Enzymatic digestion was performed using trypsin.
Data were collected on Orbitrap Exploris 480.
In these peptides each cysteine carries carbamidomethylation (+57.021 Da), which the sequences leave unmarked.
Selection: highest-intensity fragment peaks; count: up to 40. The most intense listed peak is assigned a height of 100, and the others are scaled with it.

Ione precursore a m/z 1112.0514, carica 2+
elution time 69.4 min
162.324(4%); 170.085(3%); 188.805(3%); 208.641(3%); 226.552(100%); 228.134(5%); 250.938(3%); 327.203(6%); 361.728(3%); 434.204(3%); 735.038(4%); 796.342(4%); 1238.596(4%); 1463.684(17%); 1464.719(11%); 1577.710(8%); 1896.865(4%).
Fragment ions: 796.342: y6 | 1238.596: y10 | 1463.684: y12 | 1577.710: y13 | 1896.865: y16 | 327.203: b3
ID: VVQYGVNPQTEVIDYDEVR 60%